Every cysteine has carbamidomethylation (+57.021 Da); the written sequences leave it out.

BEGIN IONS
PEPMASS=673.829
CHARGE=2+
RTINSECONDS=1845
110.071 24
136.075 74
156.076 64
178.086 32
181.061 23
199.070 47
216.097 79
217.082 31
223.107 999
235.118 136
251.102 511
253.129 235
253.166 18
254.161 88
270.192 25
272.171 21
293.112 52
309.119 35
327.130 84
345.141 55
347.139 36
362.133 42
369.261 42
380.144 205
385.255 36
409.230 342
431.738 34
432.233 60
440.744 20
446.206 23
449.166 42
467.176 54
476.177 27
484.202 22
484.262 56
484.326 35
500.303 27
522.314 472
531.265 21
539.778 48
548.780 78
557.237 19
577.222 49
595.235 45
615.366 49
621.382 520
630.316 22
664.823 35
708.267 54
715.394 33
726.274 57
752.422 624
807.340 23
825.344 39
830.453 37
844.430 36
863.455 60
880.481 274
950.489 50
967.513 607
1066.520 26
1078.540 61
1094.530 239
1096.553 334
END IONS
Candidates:
1. SYESQMVIRPH | confident, 99%
Formula: C58H91N17O18S; Calculated mass: 1345.6449 Da; Intensity explained: 94%
Ions assigned:
y1	156.076
y2	253.129
y3	409.230
y4	522.314
y5	621.382
y6	752.422
y7	880.481
y7(2+)	440.744
y8	967.513
y8(2+)	484.262
y9	1096.553
y9(2+)	548.780
y10(2+)	630.316
b2	251.102
b3	380.144
b4	467.176
b5	595.235
b6	726.274
b7	825.344
b9	1094.530
y2-H2O	235.118
y7-NH3	863.455
y7-NH3(2+)	432.233
y8-NH3	950.489
y9-H2O	1078.540
y9-H2O(2+)	539.778
b3-H2O	362.133
b4-H2O	449.166
b5-H2O	577.222
b6-H2O	708.267
b7-H2O	807.340
a2	223.107
prec-H2O(2+)	664.823
int(ES-H2O)	199.070
int(SQ)	216.097
int(ES)	217.082
int(RP)	254.161
int(IR)	270.192
int(YE)	293.112
int(ESQ-H2O)	327.130
int(ESQ)	345.141
int(SQM)	347.139
int(VIR)	369.261
int(SQMV)	446.206
int(ESQM)	476.177
int(MVIR)	500.303
immonium H	110.071
immonium Y	136.075

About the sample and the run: The sample material stems from Homo sapiens. Tandem mass spectra were obtained by HCD.